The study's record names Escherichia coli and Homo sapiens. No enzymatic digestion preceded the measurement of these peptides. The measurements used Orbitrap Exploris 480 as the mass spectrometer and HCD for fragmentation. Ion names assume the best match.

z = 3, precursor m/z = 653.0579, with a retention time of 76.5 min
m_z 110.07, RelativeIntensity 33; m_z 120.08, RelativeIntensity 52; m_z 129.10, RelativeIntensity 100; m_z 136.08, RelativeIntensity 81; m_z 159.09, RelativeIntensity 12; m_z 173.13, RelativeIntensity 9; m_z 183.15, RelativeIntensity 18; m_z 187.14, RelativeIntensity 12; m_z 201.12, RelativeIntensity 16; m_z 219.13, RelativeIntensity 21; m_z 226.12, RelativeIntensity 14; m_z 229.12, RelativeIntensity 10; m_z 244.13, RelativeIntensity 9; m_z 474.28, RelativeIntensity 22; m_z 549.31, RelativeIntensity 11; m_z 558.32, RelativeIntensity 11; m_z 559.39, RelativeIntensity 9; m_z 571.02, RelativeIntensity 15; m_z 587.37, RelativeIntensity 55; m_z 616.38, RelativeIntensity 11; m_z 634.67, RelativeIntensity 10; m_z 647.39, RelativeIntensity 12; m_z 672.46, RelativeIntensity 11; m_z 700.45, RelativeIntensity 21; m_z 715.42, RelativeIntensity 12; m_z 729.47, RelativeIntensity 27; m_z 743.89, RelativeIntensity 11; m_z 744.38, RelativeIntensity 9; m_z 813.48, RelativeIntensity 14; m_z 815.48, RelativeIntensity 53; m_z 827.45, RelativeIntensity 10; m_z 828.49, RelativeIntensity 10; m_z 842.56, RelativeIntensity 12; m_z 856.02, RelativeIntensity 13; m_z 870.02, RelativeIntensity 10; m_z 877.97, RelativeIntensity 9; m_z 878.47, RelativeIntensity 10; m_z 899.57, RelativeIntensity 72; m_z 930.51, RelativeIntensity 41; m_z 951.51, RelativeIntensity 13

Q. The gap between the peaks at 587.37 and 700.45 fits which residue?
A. The match is leucine or isoleucine (L/I): gap 113.08, residue mass 113.08.

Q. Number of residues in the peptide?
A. The peptide has 17 residues.

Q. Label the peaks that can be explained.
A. {"y_8": 899.57, "b_5": 587.37, "b_7": 815.48, "imm. F": 120.08, "b_8": 930.51, "y_6": 729.47, "b_4": 474.28, "y_2": 219.13, "b_6": 700.45, "y_2-H2O": 201.12, "b_14^2": 813.48, "precursor-NH3^3": 647.39, "y_5": 616.38, "b_10-H2O^2": 549.31, "b_10^2": 558.32, "b_15^2": 870.02, "int(ID)": 229.12, "int(DK)": 244.13}

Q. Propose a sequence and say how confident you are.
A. RGLFIIDDKGILRQITV - high

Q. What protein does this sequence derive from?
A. Peroxiredoxin-1 (PRDX1, Q06830, Homo sapiens), residues 128 to 144.

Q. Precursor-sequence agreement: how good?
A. The m/z should be 653.0580 in theory, so the error is -0.1 ppm.